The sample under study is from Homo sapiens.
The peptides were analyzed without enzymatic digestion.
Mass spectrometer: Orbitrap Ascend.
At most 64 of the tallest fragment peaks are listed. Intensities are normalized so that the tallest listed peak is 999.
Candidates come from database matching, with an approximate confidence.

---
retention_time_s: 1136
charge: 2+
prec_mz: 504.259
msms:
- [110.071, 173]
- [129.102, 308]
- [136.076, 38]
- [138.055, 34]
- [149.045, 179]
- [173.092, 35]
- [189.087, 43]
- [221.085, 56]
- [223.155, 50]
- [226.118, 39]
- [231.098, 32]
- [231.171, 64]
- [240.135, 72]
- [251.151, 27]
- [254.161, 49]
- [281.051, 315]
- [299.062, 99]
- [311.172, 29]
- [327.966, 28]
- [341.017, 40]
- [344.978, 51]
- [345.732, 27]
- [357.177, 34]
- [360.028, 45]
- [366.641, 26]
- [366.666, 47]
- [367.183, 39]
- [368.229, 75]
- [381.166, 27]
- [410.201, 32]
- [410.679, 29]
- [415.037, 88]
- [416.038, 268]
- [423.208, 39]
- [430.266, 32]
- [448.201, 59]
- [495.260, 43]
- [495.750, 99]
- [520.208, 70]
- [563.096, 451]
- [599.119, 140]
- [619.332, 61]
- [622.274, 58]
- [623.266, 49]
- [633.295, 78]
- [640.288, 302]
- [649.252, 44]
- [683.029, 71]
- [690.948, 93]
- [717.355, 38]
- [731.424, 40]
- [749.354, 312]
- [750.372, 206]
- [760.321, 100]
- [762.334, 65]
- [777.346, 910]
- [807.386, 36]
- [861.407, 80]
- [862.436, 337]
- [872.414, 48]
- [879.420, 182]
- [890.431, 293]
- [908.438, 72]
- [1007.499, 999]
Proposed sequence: KEMGGHHIV (confidence 99%)
Mods: none; Theoretical neutral mass: 1006.5018 Da; Matched intensity: 43%; Bonds covered: 6 of 8
Fragment assignments: 110.071 is H immonium; 231.171 is y(2); 240.135 is b(2)-H2O; 368.229 is y(3); 495.750 is prec-NH3(2+); 619.332 is y(6); 622.274 is b(6)-H2O; 623.266 is b(6)-NH3; 640.288 is b(6); 749.354 is a(7); 750.372 is y(7); 760.321 is b(7)-NH3; 777.346 is b(7); 861.407 is y(8)-H2O; 862.436 is a(8); 872.414 is b(8)-H2O; 879.420 is y(8); 890.431 is b(8)